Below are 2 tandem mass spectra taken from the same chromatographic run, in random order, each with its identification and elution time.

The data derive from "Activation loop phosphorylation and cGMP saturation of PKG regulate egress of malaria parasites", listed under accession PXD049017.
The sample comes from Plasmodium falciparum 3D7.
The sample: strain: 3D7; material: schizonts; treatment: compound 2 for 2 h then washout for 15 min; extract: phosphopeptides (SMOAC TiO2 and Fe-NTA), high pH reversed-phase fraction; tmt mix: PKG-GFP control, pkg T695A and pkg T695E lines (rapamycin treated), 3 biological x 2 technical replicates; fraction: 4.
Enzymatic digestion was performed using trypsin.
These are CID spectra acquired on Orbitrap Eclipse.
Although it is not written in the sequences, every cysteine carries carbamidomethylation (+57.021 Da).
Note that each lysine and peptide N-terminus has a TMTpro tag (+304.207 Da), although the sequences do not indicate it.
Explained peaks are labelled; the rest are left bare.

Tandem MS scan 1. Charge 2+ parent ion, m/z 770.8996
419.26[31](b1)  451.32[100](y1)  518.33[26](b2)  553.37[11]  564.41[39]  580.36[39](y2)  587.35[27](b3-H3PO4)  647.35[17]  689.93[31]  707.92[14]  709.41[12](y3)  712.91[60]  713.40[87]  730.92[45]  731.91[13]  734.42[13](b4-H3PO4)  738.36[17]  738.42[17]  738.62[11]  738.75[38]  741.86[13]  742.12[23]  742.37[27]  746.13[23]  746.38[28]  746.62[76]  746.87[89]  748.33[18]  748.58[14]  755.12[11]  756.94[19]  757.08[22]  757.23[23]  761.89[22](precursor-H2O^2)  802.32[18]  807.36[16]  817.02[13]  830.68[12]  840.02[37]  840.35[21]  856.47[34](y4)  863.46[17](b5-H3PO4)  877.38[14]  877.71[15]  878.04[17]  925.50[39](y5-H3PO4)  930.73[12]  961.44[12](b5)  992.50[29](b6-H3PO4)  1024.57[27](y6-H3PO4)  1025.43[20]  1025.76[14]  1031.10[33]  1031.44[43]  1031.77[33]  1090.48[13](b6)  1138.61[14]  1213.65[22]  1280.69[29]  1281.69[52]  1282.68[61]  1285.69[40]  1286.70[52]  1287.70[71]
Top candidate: NVS(+79.97)FEEK
Match probability: 99%
RT: 68.4 min

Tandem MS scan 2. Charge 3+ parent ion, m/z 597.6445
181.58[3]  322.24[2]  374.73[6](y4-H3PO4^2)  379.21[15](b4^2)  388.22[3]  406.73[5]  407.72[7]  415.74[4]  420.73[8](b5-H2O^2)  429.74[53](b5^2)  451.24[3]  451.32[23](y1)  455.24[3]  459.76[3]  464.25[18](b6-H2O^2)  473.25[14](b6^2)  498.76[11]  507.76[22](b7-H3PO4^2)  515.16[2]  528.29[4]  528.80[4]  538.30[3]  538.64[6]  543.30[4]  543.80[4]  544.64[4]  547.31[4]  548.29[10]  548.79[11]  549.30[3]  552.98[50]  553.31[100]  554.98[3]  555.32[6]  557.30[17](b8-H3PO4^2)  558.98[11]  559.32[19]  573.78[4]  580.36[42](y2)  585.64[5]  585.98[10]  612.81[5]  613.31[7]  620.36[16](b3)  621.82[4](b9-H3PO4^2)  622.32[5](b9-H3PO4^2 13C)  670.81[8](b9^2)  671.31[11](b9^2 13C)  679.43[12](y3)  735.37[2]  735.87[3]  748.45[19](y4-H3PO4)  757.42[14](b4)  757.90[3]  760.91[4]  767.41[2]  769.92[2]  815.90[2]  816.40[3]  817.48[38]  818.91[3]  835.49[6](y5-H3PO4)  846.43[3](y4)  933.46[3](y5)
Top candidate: SLDHTSS(+79.97)VEK
Match probability: 98%
RT: 42.7 min